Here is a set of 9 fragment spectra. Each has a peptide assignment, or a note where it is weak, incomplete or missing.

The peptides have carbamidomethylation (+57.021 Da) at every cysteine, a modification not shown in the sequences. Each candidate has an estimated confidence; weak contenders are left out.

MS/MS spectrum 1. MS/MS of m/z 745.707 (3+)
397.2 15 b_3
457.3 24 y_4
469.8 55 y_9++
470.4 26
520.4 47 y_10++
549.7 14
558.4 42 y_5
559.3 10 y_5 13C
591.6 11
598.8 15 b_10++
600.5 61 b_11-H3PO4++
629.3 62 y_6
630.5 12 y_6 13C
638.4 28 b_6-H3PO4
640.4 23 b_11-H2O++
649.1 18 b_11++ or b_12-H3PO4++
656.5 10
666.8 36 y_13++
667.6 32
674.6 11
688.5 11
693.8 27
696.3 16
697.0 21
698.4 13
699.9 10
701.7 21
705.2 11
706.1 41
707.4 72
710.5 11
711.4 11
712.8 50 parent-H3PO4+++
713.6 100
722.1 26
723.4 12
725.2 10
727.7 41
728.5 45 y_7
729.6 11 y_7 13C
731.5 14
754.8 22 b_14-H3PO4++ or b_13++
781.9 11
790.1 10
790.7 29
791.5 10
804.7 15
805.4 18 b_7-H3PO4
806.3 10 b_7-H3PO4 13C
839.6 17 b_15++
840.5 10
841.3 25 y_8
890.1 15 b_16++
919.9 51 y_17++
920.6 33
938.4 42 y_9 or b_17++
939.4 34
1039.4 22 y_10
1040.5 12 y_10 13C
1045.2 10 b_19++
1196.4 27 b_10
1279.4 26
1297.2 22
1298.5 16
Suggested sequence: SKT(ph)PELS(ph)PPVTPLVATPVNK
Reliability: more likely than not, 65%
Runners-up: S(ph)KTPELS(ph)PPVTPLVATPVNK (less likely, 30%)
The site of the modification is ambiguous.

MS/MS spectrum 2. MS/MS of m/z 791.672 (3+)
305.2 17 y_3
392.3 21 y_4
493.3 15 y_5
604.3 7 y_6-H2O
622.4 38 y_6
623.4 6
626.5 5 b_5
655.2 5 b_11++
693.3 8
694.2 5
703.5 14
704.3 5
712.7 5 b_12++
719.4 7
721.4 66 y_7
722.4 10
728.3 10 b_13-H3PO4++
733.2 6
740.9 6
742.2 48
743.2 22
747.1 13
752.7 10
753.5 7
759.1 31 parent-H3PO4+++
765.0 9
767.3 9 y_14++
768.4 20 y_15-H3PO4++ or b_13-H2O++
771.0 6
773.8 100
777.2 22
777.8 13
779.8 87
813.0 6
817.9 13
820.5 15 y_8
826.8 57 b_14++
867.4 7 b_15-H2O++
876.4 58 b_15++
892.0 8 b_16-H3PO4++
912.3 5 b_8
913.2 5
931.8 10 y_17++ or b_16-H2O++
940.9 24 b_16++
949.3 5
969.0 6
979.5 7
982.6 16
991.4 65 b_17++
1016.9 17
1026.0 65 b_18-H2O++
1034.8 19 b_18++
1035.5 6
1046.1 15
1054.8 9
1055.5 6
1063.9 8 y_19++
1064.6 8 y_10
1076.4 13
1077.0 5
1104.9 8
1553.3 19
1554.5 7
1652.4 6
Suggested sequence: VFTYDNTASET(ph)DEVVETSTGK
Reliability: about even, 45%
Runners-up: VFTYDNTAS(ph)ETDEVVETSTGK (about even, 40%); VFTYDNT(ph)ASETDEVVETSTGK (less likely, 10%)
The site of the modification is ambiguous.
Taxon: Arabidopsis thaliana

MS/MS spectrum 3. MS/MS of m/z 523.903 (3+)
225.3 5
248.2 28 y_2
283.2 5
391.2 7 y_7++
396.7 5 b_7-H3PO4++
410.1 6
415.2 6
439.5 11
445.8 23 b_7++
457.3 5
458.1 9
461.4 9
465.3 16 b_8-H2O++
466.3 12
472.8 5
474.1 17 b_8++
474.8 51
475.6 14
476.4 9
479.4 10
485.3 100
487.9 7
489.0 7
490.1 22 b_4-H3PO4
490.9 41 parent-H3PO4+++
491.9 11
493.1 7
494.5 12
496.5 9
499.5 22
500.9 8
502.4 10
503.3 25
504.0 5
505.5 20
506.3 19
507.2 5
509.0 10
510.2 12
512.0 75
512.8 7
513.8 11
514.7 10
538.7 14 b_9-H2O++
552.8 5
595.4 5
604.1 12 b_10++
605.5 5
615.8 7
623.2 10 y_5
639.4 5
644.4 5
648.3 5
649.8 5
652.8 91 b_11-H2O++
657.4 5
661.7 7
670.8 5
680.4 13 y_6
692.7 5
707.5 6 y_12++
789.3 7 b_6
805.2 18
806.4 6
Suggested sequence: RTS(ph)YSNTGFLDTK
Reliability: about even, 45%
Runners-up: RT(ph)SYSNTGFLDTK (less likely, 20%); RTSYS(ph)NTGFLDTK (less likely, 15%); RTSY(ph)SNTGFLDTK (less likely, 10%)
The site of the modification is ambiguous.

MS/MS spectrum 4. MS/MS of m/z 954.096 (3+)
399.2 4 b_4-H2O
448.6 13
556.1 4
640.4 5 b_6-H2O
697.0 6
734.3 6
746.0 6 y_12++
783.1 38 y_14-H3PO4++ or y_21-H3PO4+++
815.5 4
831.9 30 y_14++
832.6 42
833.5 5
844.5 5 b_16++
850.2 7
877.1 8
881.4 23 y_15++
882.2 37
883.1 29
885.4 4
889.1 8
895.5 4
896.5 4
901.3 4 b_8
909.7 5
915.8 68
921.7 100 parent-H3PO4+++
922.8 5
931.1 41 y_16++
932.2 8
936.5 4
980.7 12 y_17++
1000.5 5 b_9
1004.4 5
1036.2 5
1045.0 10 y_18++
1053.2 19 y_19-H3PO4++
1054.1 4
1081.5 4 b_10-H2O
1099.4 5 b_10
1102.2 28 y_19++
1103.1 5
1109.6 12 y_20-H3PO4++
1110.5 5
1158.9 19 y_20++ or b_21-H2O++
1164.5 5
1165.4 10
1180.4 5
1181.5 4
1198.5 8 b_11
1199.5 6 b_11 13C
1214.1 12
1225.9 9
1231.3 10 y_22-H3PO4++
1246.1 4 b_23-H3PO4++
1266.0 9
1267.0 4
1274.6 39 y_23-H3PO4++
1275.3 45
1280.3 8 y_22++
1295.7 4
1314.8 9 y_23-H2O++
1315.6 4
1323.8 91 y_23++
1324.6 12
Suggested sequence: TLSDQLNEVVVGDSDDVVS(ph)S(ph)NVRPR
Reliability: about even, 60%
Runners-up: TLSDQLNEVVVGDS(ph)DDVVS(ph)SNVRPR (less likely, 20%); TLSDQLNEVVVGDS(ph)DDVVSS(ph)NVRPR (less likely, 20%)
The site of the modification is ambiguous.

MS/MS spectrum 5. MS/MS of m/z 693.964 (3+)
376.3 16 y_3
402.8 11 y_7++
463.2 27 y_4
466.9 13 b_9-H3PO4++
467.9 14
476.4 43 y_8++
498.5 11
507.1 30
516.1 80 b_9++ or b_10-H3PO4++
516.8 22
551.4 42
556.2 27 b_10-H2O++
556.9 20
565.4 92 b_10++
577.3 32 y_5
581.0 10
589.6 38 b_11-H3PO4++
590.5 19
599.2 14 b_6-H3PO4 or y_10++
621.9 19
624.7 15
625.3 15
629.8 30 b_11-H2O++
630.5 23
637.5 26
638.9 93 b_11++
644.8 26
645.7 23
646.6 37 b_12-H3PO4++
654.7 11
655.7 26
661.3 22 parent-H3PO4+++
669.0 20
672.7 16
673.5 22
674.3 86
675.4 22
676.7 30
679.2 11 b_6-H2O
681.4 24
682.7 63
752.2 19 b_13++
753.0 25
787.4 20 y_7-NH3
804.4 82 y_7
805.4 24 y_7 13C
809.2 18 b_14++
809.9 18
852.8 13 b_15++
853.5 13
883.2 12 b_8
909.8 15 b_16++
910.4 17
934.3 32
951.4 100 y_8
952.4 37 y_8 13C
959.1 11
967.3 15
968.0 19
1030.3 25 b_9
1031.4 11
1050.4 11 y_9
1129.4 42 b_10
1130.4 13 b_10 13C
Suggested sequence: S(ph)NSDGRDAFVFLNNSNDK
Reliability: about even, 60%
Runners-up: SNS(ph)DGRDAFVFLNNSNDK (about even, 40%)
The site of the modification is ambiguous.

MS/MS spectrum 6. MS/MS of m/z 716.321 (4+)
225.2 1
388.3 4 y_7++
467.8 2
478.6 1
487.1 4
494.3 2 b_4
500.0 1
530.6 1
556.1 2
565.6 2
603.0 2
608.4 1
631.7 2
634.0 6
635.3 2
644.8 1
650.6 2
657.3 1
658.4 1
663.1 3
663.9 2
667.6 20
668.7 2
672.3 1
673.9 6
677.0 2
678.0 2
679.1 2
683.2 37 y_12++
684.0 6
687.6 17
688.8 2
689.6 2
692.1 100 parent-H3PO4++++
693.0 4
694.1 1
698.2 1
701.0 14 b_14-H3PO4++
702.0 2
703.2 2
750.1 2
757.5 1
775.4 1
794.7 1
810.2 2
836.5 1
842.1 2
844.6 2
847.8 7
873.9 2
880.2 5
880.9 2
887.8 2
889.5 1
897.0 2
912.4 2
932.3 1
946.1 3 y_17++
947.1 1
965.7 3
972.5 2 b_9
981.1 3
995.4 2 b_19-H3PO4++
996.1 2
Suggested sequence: SHLRPPGNISGS(ph)QSPPVES(ph)PGSYHSK
Reliability: about even, 40%
Runners-up: SHLRPPGNISGSQS(ph)PPVES(ph)PGSYHSK (less likely, 35%); SHLRPPGNIS(ph)GSQSPPVES(ph)PGSYHSK (less likely, 20%)
The site of the modification is ambiguous.

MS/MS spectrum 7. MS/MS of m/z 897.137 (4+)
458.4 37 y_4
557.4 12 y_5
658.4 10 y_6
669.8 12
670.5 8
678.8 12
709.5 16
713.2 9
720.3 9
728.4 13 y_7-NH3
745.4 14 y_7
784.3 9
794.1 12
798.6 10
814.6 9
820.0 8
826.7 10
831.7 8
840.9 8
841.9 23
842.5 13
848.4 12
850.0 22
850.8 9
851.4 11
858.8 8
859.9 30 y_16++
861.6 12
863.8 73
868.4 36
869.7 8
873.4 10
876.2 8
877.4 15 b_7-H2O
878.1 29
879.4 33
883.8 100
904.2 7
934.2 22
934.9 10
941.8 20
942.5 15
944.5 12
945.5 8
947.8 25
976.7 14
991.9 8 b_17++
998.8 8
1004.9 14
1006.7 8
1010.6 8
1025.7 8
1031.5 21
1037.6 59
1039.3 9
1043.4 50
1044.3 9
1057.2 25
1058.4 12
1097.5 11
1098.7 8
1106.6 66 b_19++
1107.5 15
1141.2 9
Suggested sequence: WS(ph)PLDESELSQDEEAADQTGQEEDASTVPLTK
Reliability: less likely, 30%
Runners-up: WSPLDESELS(ph)QDEEAADQTGQEEDASTVPLTK (less likely, 20%); WSPLDES(ph)ELSQDEEAADQTGQEEDASTVPLTK (less likely, 10%); another sequence or form (about even, 40%)
The site of the modification is ambiguous.

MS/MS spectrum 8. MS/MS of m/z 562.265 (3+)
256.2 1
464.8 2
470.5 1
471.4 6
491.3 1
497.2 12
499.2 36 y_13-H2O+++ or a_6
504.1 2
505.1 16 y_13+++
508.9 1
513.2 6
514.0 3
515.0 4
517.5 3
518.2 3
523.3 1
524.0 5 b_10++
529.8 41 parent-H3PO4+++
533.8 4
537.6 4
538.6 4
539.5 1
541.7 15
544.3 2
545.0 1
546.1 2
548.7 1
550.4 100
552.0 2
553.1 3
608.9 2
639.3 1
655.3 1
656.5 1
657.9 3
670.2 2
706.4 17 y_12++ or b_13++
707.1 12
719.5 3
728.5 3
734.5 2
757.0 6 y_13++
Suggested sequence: ATTPVGRS(ph)PVTS(ph)PVR
Reliability: more likely than not, 75%
Runners-up: ATT(ph)PVGRSPVTS(ph)PVR (less likely, 15%)
The site of the modification is ambiguous.

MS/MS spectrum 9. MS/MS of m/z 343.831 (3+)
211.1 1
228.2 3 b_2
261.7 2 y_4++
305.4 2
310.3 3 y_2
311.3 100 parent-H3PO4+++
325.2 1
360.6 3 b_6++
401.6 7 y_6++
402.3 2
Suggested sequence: ARLS(ph)PDYK
Reliability: highly likely, 90%
Mods: phosphorylation on S4; Calculated mass: 1028.4692 Da; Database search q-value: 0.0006

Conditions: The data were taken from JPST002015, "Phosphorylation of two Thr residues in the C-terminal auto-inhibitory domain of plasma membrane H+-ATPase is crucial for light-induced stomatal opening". Species: Arabidopsis thaliana. Protease used: trypsin. Measured on LTQ Orbitrap. Fragment tolerance: 0.5 m/z.